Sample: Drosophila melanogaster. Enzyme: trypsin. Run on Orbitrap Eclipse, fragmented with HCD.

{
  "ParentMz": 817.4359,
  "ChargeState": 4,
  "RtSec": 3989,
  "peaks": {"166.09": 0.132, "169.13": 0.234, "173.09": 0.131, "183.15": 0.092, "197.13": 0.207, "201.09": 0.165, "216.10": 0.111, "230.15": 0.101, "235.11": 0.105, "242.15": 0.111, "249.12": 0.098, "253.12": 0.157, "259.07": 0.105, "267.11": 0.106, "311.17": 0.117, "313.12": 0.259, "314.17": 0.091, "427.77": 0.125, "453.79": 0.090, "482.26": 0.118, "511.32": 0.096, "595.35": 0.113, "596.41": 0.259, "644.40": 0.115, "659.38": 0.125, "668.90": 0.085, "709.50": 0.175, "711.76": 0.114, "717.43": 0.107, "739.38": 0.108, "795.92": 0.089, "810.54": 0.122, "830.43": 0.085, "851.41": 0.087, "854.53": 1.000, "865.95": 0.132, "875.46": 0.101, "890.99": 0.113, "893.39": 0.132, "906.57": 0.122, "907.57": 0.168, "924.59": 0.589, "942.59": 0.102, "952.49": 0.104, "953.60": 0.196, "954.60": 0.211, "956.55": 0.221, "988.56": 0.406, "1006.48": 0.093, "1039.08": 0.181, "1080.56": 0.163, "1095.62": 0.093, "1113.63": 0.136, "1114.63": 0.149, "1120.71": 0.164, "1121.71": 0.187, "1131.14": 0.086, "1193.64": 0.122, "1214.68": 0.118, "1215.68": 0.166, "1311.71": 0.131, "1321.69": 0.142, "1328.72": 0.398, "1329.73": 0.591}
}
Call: AELATDEYLALTPVM[Oxidation]EGFVILKKNPNFVK (fairly high, 90%)
Theoretical neutral mass: 3265.7308 Da
Matched intensity: 18%
Bonds covered: 8 of 28
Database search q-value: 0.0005
Source protein: 26S proteasome non-ATPase regulatory subunit 2 (Rpn1, Q9VW54)
Protein positions: 891-919
Order not shown by the fragments: A1-E2, A4-Y8, P13-N26, F27-K29
Peak annotations:
y3++	197.13
y17++	988.56
y17+++	659.38
y18++	1039.08
y19++	1095.62
y20++	1131.14
b2	201.09
b3	314.17
b8	893.39
b9	1006.48
y17-CH4SO++	956.55
a2	173.09